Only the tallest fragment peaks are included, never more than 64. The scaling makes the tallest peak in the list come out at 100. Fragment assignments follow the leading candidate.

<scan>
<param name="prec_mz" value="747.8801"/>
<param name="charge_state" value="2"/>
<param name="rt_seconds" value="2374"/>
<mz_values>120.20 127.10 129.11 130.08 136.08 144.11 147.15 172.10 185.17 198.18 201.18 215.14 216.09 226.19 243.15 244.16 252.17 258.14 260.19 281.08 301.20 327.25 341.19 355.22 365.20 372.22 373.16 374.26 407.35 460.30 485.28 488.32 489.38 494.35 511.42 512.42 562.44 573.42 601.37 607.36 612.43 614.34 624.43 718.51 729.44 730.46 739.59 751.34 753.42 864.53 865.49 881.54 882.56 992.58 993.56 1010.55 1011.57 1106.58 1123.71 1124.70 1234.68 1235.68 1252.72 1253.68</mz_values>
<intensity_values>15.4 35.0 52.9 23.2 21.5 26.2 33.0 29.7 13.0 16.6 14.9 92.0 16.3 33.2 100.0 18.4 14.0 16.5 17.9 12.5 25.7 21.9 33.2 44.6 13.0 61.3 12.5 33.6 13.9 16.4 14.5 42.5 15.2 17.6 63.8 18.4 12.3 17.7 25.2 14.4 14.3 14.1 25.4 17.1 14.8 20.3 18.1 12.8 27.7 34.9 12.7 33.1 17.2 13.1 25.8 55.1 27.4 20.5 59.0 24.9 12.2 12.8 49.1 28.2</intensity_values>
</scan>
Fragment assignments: 243.15 b2, 215.14 a2, 511.42 y4, 372.22 b3, 1123.71 y9, 1010.55 y8, 129.11 y1-H2O, 1252.72 y10, 355.22 b3-NH3, 864.53 y7-NH3, 374.26 y3, 226.19 b2-NH3, 881.54 y7, 147.15 y1, 172.10 b1, 1253.68 y10+i, 753.42 y6, 1011.57 y8+i, 144.11 a1, 993.56 y8-NH3, 624.43 y5, 1124.70 y9+i, 1106.58 y9-NH3, 512.42 y4+i, 260.19 y2, 494.35 y4-NH3, 882.56 y7+i, 485.28 b4, 607.36 y5-NH3, 614.34 b5, 992.58 y8-H2O, 1235.68 b10 or y10-NH3, 865.49 y7-NH3+i, 373.16 b3+i, 562.44 y9^2, 1234.68 y10-H2O
Call: [Carbamidomethyl]-NAELEQEIHNLK (0.90)
Chemical formula: C63H103N19O23
Monoisotopic mass: 1493.7474 Da
Share of listed intensity explained: 68%
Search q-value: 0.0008
Taxon: Exaiptasia diaphana

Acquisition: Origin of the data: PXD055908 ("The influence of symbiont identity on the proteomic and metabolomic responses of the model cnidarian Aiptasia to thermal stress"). The sample derives from Exaiptasia diaphana. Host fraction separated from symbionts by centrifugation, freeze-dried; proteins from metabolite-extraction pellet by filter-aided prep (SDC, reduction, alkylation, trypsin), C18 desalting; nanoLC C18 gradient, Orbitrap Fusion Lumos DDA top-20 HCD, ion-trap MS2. Sample conditions: material: host tissue fraction (symbionts removed). Protein digestion was performed with trypsin. Instrument: Orbitrap Fusion Lumos (fragmentation by HCD). Fragment tolerance: 0.5 m/z.